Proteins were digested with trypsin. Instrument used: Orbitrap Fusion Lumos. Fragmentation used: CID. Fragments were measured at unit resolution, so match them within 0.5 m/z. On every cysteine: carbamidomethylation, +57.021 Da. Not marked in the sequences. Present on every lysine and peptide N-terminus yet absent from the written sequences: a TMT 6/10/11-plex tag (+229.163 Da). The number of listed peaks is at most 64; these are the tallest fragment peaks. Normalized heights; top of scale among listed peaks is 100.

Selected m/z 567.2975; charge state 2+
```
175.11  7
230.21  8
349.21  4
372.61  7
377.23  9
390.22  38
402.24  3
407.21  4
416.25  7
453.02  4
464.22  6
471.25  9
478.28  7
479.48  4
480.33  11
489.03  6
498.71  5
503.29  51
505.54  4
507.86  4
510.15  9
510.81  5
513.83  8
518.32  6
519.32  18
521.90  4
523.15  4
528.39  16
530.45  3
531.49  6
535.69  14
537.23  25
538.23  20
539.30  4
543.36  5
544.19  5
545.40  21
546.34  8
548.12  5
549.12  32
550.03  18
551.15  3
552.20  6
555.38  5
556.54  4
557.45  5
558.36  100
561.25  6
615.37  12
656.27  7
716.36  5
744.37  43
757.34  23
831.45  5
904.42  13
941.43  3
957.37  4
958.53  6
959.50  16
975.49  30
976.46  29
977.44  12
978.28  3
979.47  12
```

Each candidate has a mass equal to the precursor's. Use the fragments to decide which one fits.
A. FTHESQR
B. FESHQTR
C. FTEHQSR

Choice A (FTHESQR).

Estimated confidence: near certain, 99%
Peak identities: 175.11 is y1, 349.21 is a1, 377.23 is b1, 390.22 is y3, 478.28 is b2, 480.33 is b6^2, 519.32 is y4, 558.36 is precursor-H2O^2, 615.37 is b3, 656.27 is y5, 716.36 is a4, 744.37 is b4, 757.34 is y6, 831.45 is b5, 941.43 is b6-H2O, 959.50 is b6